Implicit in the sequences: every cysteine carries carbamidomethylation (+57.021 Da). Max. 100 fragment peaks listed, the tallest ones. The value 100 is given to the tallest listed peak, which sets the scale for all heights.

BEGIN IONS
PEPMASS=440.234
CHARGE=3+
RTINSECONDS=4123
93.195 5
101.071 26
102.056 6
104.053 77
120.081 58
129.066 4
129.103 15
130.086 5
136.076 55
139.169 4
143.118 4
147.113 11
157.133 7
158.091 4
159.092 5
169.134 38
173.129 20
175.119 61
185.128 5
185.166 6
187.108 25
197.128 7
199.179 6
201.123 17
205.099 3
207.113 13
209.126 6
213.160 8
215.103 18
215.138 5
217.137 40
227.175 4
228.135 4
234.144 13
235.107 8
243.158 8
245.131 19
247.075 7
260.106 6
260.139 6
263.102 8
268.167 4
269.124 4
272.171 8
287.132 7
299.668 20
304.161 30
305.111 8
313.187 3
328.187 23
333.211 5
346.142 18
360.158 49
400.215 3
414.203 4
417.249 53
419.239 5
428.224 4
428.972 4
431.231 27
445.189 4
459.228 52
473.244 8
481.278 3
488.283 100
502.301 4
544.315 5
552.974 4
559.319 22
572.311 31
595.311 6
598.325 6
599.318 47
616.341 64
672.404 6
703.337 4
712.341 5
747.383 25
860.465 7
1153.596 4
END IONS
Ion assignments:
  488.283 y4
  104.053 immonium M
  616.341 y5
  175.119 y1
  417.249 y3
  459.228 b4
  360.158 b3
  599.318 y5-NH3
  217.137 a2
  572.311 b5
  304.161 y2
  431.231 a4
  101.071 immonium Q
  187.108 internal DV-CO
  747.383 y6
  328.187 internal DVL
  299.668 y5-H2O²⁺
  245.131 b2
  346.142 internal MDV
  215.103 internal DV
  213.160 internal VL
  287.132 y2-NH3
  157.133 internal AI-CO
  247.075 internal MD
  860.465 y7
  260.106 internal MQ
  102.056 immonium E
  598.325 y5-H2O
  185.166 internal VL-CO
  209.126 y3²⁺
  544.315 a5
  185.128 internal AI
  158.091 y1-NH3
  313.187 internal QAI
  400.215 y3-NH3
Candidate sequences:
- LMDVLMQAIER 99%
Modifications: none
Elemental formula: C56H99N15O17S2
Matched intensity: 67%
Bond coverage: 9 of 10
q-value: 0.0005
From protein: long-chain-fatty-acid--CoA ligase (PSYICH_LOCUS13711, A0A9P0D114)
Observed mass: 1317.680 Da
Order not shown by the fragments: L1-M2

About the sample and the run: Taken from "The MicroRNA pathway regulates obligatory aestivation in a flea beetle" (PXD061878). Species sampled: Psylliodes chrysocephalus. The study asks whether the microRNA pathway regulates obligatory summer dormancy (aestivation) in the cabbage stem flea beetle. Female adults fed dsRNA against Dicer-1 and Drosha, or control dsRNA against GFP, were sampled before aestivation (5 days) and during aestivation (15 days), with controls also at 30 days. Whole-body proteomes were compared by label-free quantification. Sample details: material: whole body, adult females (pool of 4). Protease: trypsin. Mass spectrometer Q Exactive, fragmentation HCD.